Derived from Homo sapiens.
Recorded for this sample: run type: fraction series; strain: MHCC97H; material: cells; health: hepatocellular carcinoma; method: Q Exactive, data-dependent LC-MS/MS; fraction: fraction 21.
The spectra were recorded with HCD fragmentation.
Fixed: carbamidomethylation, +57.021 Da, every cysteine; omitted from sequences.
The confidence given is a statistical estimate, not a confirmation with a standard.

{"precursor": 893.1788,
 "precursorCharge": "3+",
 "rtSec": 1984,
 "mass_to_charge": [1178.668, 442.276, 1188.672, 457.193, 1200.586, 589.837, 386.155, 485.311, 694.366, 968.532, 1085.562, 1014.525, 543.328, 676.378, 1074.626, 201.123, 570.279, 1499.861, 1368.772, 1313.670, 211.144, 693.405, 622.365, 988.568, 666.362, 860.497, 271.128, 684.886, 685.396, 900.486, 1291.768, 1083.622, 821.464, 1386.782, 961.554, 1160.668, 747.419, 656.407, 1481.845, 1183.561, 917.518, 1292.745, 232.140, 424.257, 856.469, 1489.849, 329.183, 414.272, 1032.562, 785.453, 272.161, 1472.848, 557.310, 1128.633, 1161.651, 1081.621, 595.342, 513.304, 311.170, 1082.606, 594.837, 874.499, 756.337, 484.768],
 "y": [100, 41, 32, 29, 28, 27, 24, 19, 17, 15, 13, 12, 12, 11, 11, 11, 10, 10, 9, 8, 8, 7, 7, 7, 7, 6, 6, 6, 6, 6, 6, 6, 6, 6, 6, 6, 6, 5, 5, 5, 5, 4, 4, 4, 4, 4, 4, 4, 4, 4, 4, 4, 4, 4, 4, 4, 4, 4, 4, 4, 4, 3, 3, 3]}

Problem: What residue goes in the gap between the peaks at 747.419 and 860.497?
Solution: The interval measures 113.078 and matches leucine or isoleucine (L/I), residue mass 113.084.

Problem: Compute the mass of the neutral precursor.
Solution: 2676.515 Da, where the mass equals 3 times (m/z − 1.00728).

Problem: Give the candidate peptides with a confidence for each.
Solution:
- SLAGLAPHITLNPTIPLFQAHPQLK	99%

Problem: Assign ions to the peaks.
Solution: 1178.668: y10, 1188.672: b12, 589.837: y10(2+), 485.311: y4, 694.366: internal-PLFQAH, 968.532: y8, 676.378: y6-NH3, 1074.626: b11, 201.123: b2, 1499.861: b15, 1368.772: b14-H2O, 211.144: internal-IP, 693.405: y6, 622.365: y5, 860.497: b9, 684.886: b14-H2O(2+), 1291.768: y11, 821.464: y7, 1386.782: b14, 961.554: b10, 747.419: b8, 1481.845: b15-H2O, 424.257: b5-H2O, 1489.849: y13, 329.183: b4, 272.161: b3, 1472.848: y13-NH3, 557.310: internal-PLFQA, 1161.651: y10-NH3, 1081.621: y9, 595.342: b12(2+) iso1, 513.304: b6, 311.170: b4-H2O, 594.837: b12(2+), 484.768: y8(2+)

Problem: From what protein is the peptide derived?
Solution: CCR4-NOT transcription complex subunit 1 (CNOT1, A5YKK6), residues 1366 to 1390.

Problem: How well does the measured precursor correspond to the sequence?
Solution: Error in ppm: +1.1 (calculated m/z 893.1778).

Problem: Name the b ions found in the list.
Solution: b2, b3, b4, b6, b8, b9, b10, b11, b12, b14 and b15.

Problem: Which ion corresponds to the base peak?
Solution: For m/z 1178.668, the assignment is y10: the last 10 residues (PLFQAHPQLK), charge 1+.